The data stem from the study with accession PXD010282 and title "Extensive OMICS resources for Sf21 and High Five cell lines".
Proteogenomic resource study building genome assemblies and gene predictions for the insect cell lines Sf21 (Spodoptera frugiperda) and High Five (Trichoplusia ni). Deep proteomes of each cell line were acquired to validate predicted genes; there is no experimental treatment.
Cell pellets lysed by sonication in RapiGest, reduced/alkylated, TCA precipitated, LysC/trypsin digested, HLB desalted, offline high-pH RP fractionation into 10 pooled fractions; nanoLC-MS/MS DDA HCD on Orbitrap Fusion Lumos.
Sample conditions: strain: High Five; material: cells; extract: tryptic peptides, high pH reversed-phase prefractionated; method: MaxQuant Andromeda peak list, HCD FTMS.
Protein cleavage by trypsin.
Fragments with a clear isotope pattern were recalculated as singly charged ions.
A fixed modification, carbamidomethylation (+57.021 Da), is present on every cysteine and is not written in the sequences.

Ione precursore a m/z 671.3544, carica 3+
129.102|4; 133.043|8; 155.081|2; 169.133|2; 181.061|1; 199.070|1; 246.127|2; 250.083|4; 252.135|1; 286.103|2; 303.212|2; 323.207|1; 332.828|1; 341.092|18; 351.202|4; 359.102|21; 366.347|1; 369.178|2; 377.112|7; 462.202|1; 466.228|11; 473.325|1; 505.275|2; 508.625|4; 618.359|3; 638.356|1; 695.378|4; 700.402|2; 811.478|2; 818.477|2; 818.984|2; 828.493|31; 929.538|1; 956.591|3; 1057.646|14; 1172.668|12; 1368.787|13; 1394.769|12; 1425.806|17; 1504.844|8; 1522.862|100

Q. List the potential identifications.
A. ESCLPGPVDTKPIISDRK
Match probability: 0.99

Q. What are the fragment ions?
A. y(14) 1522.86 | y(7) 828.49 | b(3)-H2O 359.10 | y(13) 1425.81 | y(9) 1057.65 | y(12) 1368.79 | y(10) 1172.67 | int. PGPVD 466.23 | immonium C(cam) 133.04 | y(14)-H2O 1504.84 | b(3) 377.11 | y(1)-H2O 129.10 | int. PGPV 351.20 | y(5) 618.36 | y(8) 956.59 | y(15)^2 isotope 818.98 | int. PG 155.08 | y(2) 303.21 | y(4) 505.28 | int. GPVD 369.18 | y(15)^2 818.48 | int. PGP 252.14 | int. PVDTKP 638.36 | b(2)-H2O 199.07

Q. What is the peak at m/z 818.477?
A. For m/z 818.477, the assignment is y(15)^2: the last 15 residues (LPGPVDTKPIISDRK), charge 2+.

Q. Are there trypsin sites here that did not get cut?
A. Yes, 1: after R17.

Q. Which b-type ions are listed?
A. b3.

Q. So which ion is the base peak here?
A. At m/z 1522.862: y(14), corresponding to the last 14 residues (PGPVDTKPIISDRK), charge 1+.